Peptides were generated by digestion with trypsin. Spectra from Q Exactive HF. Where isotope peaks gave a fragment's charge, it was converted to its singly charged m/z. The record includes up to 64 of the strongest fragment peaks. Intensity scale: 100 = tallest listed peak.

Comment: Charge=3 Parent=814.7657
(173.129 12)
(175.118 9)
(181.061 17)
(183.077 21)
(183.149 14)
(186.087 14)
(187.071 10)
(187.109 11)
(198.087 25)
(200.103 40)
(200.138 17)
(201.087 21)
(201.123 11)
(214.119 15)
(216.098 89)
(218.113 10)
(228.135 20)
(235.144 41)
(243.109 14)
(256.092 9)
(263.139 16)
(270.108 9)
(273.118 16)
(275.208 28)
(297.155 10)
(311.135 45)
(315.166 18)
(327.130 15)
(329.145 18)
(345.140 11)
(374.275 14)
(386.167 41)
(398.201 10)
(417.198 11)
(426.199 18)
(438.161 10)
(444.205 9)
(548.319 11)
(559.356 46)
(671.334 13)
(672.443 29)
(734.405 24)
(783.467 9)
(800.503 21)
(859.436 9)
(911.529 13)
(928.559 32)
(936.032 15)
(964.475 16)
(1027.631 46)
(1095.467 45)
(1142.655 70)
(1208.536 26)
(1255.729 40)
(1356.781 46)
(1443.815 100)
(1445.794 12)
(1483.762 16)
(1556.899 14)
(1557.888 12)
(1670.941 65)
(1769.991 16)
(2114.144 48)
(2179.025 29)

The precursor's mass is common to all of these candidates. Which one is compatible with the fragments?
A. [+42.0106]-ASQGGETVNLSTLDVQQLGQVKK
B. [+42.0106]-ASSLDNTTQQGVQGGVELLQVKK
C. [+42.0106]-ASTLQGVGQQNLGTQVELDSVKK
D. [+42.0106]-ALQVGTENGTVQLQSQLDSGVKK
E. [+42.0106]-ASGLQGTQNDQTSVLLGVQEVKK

Select A ([+42.0106]-ASQGGETVNLSTLDVQQLGQVKK).

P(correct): 0.99
Peak assignments: 1443.815 y13, 216.098 int. SQ, 1142.655 y10, 1670.941 y15, 2114.144 y20, 1356.781 y12, 559.356 y5, 1027.631 y9, 311.135 b3-H2O, 386.167 b4, 1255.729 y11, 928.559 y8, 672.443 y6, 275.208 y2, 198.087 int. SQ-H2O, 183.077 b2-H2O, 800.503 y7, 201.087 b2, 228.135 int. NL, 315.166 int. TVN, 329.145 b3, 200.138 int. NL-CO, 273.118 int. SQG, 1769.991 y16, 214.119 int. VN, 936.032 y17++, 243.109 int. QGG, 1556.899 y14, 186.087 int. QG, 374.275 y3, 911.529 y8-NH3, 173.129 int. TV-CO, 417.198 int. STLD, 345.140 int. GGET, 201.123 int. TV, 187.071 int. GE, 297.155 int. TVN-H2O, 783.467 y7-NH3, 444.205 int. ETVN